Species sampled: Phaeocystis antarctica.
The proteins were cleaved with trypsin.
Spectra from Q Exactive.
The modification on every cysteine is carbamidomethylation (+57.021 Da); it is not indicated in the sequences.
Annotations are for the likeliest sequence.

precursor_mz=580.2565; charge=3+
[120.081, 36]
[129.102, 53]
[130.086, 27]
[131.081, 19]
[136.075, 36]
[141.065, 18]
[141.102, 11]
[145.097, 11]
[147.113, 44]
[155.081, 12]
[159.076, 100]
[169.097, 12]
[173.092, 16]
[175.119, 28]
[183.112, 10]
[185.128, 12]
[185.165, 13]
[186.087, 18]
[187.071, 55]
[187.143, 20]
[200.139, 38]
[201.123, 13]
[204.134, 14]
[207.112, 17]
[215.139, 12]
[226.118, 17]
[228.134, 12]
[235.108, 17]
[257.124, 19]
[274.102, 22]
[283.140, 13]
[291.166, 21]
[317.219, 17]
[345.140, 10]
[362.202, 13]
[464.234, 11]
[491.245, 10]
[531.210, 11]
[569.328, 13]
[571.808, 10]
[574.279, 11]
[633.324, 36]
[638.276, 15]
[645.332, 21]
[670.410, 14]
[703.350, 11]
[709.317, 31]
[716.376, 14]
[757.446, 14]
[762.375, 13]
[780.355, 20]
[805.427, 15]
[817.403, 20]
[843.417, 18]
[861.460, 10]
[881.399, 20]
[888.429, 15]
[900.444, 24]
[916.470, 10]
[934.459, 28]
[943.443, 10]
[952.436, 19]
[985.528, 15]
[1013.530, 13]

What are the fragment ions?
y1 +K	147.113
y2 +G	204.134
y3 +S	291.166
y4 +A	362.202
y5 +E	491.245
y6 +M(ox)	638.276
y7 +A	709.317
y8 +A	780.355
y9 +T	881.399
y10 +A	952.436
b2 +DA	187.071
b3 +S	274.102
b6 +DAA	531.210
y1-H2O	129.102
y1-NH3	130.086
y4-NH3++	173.092
y6-CH4SO	574.279
y9-CH4SO	817.403
a2	159.076
int AAN	257.124
int ASDA	345.140

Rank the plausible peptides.
DASDAANAAATAAM(ox)EASGK [0.99]

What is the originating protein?
Uncharacterized protein (PANT1444_LOCUS8361, A0A7S0HLR3), residues 162 to 180.